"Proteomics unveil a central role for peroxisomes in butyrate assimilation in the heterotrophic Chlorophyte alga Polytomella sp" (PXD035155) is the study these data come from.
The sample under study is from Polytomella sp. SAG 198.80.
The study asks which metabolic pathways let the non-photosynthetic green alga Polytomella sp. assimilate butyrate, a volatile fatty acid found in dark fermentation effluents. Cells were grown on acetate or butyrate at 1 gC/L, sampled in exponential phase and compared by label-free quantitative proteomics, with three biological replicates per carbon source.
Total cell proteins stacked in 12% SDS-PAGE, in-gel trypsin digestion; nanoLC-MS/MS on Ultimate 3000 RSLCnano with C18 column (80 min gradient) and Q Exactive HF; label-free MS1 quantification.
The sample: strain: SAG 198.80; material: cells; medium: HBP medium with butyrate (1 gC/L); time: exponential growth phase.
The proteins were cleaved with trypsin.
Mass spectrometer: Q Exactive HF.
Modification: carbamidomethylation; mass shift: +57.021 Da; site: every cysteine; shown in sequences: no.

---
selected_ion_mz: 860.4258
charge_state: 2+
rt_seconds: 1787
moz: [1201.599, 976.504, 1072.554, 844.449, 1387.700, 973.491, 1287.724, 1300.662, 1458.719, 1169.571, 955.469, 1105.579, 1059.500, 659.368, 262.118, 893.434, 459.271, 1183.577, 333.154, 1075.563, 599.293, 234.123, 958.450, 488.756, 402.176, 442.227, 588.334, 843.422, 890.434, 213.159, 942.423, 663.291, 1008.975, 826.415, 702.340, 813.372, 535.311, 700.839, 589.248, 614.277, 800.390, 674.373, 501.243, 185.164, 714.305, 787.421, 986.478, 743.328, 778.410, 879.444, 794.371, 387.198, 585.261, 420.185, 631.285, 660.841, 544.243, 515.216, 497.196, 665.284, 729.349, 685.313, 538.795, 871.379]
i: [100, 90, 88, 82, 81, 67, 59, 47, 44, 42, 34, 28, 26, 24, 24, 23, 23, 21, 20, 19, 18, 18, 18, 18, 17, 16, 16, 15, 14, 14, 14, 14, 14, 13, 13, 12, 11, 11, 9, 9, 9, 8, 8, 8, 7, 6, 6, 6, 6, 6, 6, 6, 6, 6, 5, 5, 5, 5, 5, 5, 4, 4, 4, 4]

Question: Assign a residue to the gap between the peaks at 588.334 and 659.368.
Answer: The gap amounts to 71.034; the matching residue is alanine (A) at residue mass 71.037.

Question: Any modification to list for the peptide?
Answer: Negative.

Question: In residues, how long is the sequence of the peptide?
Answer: Residues: 16.

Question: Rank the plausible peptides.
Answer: NFASVEVEGQAEQALK
Confidence: 0.99

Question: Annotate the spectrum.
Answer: 1201.599 [y11], 1072.554 [y10], 844.449 [y8], 1387.700 [y13], 973.491 [y9], 1300.662 [y12], 659.368 [y6], 262.118 [b2], 333.154 [b3], 234.123 [a2], 402.176 [b4-18], 442.227 [internal-EQAL], 588.334 [y5], 501.243 [b5-18], 787.421 [y7], 420.185 [b4], 729.349 [b7-18]